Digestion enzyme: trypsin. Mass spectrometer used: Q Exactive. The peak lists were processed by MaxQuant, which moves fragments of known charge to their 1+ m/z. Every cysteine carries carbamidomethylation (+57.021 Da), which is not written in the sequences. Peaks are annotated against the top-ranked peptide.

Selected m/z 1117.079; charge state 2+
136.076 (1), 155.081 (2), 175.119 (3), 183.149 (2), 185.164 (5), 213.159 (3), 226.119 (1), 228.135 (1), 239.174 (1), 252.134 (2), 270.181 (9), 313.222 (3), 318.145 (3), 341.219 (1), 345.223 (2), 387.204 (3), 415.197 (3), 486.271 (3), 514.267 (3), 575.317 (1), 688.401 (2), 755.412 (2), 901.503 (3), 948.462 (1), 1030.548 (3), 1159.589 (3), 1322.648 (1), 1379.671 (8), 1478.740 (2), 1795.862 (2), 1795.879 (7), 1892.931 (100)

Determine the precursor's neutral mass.
In daltons, 2232.143, from (m/z − 1.00728) × 2.

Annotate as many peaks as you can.
1892.93,y18
270.18,b3
1379.67,y13
1795.88,y17
185.16,a2
415.20,int. PPGY
901.50,y9
213.16,b2
514.27,int. PPGYV
313.22,a4
1030.55,y10
175.12,y1
1159.59,y11
318.15,int. PGY
688.40,y6
345.22,y3
1478.74,y14
252.13,int. PPG
755.41,b8
155.08,int. PG
136.08,Imm-Y
1322.65,y12
575.32,y5
341.22,b4
228.14,int. VGA
226.12,int. GAP

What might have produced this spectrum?
LVGAPPGYVGYEEGGVLTEAVR
Match confidence: almost certain, 99%

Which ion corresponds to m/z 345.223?
m/z 345.223 is labelled y3, which refers to the last 3 residues (AVR), charge 1+.

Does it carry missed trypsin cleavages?
No site was missed.

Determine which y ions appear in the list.
y1, y3, y5, y6, y9, y10, y11, y12, y13, y14, y17 and y18.